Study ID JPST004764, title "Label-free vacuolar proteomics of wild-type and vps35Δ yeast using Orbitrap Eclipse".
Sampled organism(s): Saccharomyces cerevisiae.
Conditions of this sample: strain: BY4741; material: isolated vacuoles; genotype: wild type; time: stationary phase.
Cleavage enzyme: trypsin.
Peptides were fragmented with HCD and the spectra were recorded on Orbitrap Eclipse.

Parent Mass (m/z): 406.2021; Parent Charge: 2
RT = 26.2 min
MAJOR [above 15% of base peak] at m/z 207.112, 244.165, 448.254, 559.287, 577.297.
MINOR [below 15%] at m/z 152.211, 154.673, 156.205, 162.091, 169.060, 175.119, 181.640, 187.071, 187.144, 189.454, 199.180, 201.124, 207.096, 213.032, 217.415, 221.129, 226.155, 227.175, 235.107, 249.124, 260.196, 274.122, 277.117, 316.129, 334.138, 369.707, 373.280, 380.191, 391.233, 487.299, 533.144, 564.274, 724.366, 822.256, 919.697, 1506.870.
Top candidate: SFEGFPK [99%]
Calculated mass: 810.3912 Da
Precursor error: -1.9 ppm
Explained intensity: 81%
Cleavages seen: 5 of 6
Residues whose order the peaks leave open: P6-K7
Peak annotations: 169.060 [int EG-H2O] | 187.071 [int EG] | 207.112 [a(2)] | 226.155 [y(2)-H2O] | 235.107 [b(2)] | 244.165 [y(2)] | 249.124 [int FE-CO] | 277.117 [int FE] | 316.129 [int FEG-H2O] | 334.138 [int FEG] | 391.233 [y(3)] | 448.254 [y(4)] | 559.287 [y(5)-H2O] | 577.297 [y(5)] | 724.366 [y(6)]